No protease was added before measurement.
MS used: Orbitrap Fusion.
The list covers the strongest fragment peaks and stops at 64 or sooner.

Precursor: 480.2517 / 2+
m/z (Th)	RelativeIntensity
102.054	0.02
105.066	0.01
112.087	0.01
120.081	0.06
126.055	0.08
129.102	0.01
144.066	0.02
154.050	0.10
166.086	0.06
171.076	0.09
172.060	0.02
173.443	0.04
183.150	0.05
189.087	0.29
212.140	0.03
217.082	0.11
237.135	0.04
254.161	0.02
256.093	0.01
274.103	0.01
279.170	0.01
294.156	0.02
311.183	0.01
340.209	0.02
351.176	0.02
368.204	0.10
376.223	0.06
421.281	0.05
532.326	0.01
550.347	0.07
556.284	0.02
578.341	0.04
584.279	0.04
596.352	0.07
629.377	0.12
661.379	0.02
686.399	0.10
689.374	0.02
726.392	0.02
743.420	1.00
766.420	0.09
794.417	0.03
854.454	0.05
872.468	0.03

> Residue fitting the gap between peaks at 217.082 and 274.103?
Delta = 57.021; match: glycine (G) (residue mass 57.021).

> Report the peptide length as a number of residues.
It contains 9 residues.

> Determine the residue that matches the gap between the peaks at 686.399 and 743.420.
The interval measures 57.021 and matches glycine (G), residue mass 57.021.

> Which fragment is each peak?
166.09 y1 | 279.17 y2 | 376.22 y3 | 532.33 y4 | 629.38 y5 | 686.40 y6 | 743.42 y7 | 872.47 y8 | 217.08 b2 | 274.10 b3 | 584.28 b6 | 794.42 b8 | 726.39 y7-NH3 | 854.45 y8-H2O | 256.09 b3-H2O | 189.09 a2 | 556.28 a6 | 766.42 a8 | 254.16 internal-PR | 311.18 internal-GPR | 368.20 internal-GGPR | 102.05 Imm-E | 112.09 Imm-R-NH3 | 120.08 Imm-F

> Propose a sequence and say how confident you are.
- SEGGPRPLF (0.99)

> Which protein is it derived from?
Protein kinase C gamma type (PRKCG, P05129), residues 11 to 19.